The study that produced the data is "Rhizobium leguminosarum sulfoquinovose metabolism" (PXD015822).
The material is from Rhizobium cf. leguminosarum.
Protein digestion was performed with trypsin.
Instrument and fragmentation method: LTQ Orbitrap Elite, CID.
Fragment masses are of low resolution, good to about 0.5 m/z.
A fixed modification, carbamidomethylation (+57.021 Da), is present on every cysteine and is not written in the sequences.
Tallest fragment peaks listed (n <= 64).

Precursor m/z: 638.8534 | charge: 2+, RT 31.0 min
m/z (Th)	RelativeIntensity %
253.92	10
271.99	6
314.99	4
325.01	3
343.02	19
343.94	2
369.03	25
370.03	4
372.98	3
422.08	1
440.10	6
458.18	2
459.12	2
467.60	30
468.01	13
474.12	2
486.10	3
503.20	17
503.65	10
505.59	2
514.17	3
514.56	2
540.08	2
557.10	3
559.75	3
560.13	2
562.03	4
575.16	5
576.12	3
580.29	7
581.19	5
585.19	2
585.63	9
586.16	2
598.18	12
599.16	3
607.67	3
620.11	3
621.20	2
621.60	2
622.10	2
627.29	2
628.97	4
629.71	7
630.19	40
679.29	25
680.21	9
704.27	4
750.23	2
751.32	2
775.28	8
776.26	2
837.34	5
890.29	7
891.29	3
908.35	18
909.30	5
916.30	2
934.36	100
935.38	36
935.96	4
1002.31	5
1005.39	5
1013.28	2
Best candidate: GTIAPSAPAAAPPR, confident, 99%
PTMs: none; Formula: C56H93N17O17; Calculated monoisotopic mass: 1275.6935 Da; Matched intensity: 70%; Backbone bonds with an ion: 6 of 13; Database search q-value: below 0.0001; Precursor neutral mass: 1275.692 Da
Peak assignments: 253.92 = b3-H2O or y2-H2O, 314.99 = a4, 325.01 = b4-H2O, 343.02 = b4, 369.03 = y3, 370.03 = y3 iso1, 467.60 = y10 2+, 503.20 = y11 2+, 559.75 = y12 2+, 598.18 = b7, 599.16 = b7 iso1, 630.19 = parent-H2O 2+, 679.29 = y7, 680.21 = y7 iso1, 750.23 = y8, 890.29 = b11-H2O, 891.29 = b11-H2O iso1, 908.35 = b11, 909.30 = b11 iso1, 934.36 = y10, 935.38 = y10 iso1